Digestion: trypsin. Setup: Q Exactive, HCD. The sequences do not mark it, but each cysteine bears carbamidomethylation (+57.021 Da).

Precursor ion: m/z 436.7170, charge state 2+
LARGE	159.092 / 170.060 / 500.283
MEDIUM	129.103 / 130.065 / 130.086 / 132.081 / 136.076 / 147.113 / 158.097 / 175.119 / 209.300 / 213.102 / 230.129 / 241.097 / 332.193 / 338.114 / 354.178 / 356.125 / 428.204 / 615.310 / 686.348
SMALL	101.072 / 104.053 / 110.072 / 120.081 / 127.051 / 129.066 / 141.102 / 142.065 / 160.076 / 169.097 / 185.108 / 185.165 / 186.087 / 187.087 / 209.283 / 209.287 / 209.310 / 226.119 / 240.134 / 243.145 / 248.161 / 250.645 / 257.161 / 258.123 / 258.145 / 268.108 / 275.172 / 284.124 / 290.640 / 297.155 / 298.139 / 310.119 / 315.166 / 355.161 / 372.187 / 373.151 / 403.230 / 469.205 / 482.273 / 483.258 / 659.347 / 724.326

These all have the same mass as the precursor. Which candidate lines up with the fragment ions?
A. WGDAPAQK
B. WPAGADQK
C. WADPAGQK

Result: C, WADPAGQK. The counts of b and y ions that match are 4 for A, 3 for B and 10 for C.

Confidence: very strong, 99%
Fragment assignments: y5 at 500.283, W immonium at 159.092, y1-H2O at 129.103, y7 at 686.348, y6 at 615.310, y3 at 332.193, a2 at 230.129, y1 at 147.113, PAGQ internal at 354.178, y1-NH3 at 130.086, prec-NH3++ at 428.204, y4 at 403.230, PA internal at 169.097, y2-NH3 at 258.145, b2 at 258.123, y2 at 275.172, y5++ at 250.645, ADP internal at 284.124, y5-NH3 at 483.258, Q immonium at 101.072, y3-NH3 at 315.166, PAG internal at 226.119, y2-H2O at 257.161, GQ internal at 186.087, PA-CO internal at 141.102, AG internal at 129.066, b3 at 373.151, ADPA internal at 355.161